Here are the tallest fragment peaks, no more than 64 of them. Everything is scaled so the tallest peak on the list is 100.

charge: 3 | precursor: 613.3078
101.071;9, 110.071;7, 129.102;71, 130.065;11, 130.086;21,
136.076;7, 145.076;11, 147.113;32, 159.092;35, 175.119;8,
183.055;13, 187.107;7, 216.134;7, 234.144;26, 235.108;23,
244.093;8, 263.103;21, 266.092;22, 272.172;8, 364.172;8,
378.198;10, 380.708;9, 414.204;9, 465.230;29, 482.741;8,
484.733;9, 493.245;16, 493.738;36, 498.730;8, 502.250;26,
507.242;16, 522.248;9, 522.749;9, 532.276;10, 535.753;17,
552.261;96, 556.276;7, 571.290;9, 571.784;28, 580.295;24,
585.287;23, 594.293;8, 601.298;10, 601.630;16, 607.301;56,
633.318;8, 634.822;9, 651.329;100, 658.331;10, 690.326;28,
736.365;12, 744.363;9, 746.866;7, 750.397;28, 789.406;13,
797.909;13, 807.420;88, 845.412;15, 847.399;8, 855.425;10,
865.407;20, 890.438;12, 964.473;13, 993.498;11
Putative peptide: QDTRKDTWGVVSSGSSK (confidence 0.99)
Modified residues: none; Elemental formula: C76H124N24O29; Precursor error: +2.7 ppm; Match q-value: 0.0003; Protein: Titin (TTN, Q8WZ42); Organism: Homo sapiens
Explained peaks:
101.071;9 a1, 110.071;7 none, 129.102;71 y1-18, 130.065;11 none, 130.086;21 y1-17,
136.076;7 none, 145.076;11 none, 147.113;32 y1, 159.092;35 Imm-W, 175.119;8 none,
183.055;13 none, 187.107;7 internal VS, 216.134;7 y2-18, 234.144;26 y2, 235.108;23 none,
244.093;8 b2, 263.103;21 none, 266.092;22 none, 272.172;8 none, 364.172;8 b6-17^2,
378.198;10 y4, 380.708;9 none, 414.204;9 b7-18^2, 465.230;29 y5, 482.741;8 none,
484.733;9 none, 493.245;16 none, 493.738;36 none, 498.730;8 none, 502.250;26 none,
507.242;16 b8-18^2, 522.248;9 none, 522.749;9 none, 532.276;10 y15^3, 535.753;17 b9-18^2,
552.261;96 y6, 556.276;7 none, 571.290;9 none, 571.784;28 none, 580.295;24 none,
585.287;23 b10-18^2, 594.293;8 b10^2, 601.298;10 none, 601.630;16 none, 607.301;56 prec-18^3,
633.318;8 y7-18, 634.822;9 b11-18^2, 651.329;100 y7, 658.331;10 none, 690.326;28 none,
736.365;12 none, 744.363;9 b6, 746.866;7 none, 750.397;28 y8, 789.406;13 y9-18,
797.909;13 y15^2, 807.420;88 y9, 845.412;15 b7, 847.399;8 none, 855.425;10 y16^2,
865.407;20 none, 890.438;12 none, 964.473;13 none, 993.498;11 y10

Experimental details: Origin (species): Homo sapiens. Sample details: material: right atrium biopsy; clinical group: mitral valve regurgitation; fraction: 7. Cleaved with trypsin. Instrument = Q Exactive; fragmentation = HCD.